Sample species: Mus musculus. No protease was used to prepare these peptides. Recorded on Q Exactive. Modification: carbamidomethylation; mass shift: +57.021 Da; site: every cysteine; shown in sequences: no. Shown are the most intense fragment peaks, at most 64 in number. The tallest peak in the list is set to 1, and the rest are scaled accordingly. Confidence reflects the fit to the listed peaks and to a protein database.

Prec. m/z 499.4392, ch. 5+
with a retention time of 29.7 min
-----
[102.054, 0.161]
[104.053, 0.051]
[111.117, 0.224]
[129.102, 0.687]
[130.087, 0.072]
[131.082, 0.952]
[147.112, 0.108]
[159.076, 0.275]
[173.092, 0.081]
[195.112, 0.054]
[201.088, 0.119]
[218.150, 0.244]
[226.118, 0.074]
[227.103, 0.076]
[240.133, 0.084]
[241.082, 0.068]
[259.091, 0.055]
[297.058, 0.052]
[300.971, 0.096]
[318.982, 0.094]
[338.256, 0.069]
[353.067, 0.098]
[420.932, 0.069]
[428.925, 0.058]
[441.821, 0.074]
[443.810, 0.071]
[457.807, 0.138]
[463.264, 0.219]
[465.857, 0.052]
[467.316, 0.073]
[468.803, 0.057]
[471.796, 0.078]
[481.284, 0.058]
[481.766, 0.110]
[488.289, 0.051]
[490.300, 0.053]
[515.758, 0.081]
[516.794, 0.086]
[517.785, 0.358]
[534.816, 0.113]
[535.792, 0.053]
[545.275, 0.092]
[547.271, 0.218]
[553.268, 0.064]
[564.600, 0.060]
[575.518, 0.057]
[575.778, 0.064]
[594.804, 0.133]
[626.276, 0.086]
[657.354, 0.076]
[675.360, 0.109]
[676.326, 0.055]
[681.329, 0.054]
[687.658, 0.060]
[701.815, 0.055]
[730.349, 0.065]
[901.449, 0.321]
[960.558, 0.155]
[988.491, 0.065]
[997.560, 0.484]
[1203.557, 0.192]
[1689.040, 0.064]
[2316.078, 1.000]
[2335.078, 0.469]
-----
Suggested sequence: SAEEQKEMEDKVTSPEKAEEAK (prob. 99%)
Molecular formula: C102H169N27O43S; Share of listed intensity explained: 44%; Bond coverage: 11 of 21; Source protein: cAMP-regulated phosphoprotein 19 (Arpp19, P56212)
Peak annotations:
147.112  y1
218.150  y2
547.271  y5
675.360  y6
901.449  y8
988.491  y9
545.275  y10^2+
594.804  y11^2+
564.600  y15^3+
2335.078  y20
1203.557  y21^2+
159.076  b2
129.102  y1-18
130.087  y1-17
657.354  y6-18
131.082  a2
102.054  imm E
104.053  imm M